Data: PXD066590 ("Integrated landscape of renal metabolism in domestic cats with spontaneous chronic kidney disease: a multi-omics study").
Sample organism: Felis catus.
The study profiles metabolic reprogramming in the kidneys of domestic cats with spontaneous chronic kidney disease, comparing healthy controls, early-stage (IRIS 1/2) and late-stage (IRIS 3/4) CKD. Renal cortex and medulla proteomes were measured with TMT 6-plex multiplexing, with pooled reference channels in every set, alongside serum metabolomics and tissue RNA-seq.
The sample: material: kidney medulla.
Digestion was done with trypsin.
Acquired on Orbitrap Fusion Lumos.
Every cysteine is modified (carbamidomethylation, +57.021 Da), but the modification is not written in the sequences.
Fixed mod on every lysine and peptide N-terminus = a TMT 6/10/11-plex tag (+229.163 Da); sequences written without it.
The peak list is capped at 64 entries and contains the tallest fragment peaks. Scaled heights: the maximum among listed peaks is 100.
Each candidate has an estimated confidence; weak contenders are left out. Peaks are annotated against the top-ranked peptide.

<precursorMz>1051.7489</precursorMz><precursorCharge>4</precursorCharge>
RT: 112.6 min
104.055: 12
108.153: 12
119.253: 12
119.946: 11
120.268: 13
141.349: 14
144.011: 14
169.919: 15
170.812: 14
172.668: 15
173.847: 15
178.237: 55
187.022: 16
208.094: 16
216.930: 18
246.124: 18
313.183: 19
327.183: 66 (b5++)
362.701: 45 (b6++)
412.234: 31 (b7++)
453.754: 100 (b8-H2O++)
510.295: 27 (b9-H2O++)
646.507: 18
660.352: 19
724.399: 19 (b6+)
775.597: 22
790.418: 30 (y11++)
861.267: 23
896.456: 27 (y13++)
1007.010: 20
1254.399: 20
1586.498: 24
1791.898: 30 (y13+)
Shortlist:
#1 ASAGHAVTIAQDDGGADDWETDPDFVNDVSEKEQR: toss-up, 60%
Measured neutral mass: 4202.966 Da